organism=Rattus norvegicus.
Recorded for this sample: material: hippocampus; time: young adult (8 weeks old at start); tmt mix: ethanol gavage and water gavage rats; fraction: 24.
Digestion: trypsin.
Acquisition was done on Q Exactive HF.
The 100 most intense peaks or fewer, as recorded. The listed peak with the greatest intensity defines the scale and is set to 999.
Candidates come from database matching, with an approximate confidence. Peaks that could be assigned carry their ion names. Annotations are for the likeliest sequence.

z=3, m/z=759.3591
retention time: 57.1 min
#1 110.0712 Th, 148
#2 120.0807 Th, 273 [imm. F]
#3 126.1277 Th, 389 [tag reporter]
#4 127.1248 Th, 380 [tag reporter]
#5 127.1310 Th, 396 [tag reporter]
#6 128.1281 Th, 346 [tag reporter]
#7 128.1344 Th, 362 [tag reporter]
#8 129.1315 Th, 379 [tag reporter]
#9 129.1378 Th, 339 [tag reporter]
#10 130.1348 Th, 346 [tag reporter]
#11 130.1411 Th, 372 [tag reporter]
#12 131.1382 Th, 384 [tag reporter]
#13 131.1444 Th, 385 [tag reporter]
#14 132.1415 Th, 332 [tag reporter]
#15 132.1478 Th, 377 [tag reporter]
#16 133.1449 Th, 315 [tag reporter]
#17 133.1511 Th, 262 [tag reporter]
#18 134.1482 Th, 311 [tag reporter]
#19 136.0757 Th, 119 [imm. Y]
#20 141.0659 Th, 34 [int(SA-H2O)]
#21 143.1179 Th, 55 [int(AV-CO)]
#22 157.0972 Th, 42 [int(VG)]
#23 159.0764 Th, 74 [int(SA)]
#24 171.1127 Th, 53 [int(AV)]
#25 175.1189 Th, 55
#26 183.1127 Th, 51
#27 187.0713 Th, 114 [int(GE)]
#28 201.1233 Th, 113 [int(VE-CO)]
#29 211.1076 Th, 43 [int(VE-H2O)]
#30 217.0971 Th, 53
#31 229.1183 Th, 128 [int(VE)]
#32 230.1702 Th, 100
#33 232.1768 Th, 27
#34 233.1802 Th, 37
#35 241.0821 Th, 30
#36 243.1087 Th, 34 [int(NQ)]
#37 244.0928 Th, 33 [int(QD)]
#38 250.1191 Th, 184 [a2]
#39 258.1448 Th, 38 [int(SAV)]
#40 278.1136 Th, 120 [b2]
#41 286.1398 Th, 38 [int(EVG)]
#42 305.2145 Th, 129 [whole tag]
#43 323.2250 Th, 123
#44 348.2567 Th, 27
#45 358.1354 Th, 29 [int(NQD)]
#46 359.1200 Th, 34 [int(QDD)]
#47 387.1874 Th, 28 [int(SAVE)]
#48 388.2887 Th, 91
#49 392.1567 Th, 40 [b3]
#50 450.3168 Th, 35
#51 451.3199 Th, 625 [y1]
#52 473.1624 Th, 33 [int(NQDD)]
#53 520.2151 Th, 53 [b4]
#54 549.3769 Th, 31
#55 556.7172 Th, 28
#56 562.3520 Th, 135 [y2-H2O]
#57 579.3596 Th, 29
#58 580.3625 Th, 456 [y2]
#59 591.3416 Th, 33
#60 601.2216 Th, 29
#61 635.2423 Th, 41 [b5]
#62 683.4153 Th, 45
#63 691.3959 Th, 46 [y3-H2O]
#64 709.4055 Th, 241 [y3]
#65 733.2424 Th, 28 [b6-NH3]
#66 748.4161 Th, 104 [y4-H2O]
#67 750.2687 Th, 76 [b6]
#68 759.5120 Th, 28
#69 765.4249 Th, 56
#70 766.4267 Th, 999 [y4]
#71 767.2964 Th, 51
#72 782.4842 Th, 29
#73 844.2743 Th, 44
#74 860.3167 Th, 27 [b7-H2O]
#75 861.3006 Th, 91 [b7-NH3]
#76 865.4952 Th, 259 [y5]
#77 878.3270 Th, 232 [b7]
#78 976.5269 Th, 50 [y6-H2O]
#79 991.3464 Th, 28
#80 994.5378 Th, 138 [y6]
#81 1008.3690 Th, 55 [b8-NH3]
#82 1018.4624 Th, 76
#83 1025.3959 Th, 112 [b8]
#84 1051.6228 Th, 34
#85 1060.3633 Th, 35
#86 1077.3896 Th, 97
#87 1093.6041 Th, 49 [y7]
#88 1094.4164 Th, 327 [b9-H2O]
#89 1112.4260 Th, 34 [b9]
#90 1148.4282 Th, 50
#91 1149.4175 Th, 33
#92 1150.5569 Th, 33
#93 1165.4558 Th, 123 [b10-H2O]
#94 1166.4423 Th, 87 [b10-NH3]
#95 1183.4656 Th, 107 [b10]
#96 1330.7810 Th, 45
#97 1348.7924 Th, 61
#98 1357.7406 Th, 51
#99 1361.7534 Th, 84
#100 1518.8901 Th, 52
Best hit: NYNQDDQFSAVEVGEEK(tmtpro)
Posterior probability: 99%
Close rivals: n/a
Elemental formula: C91[13C]7H147N23[15N]2O37
Backbone bonds with an ion: 15 of 16
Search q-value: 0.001
Protein match: Zinc finger FYVE domain-containing protein (Zfyve9, A6JYW0)
Protein positions: 119-135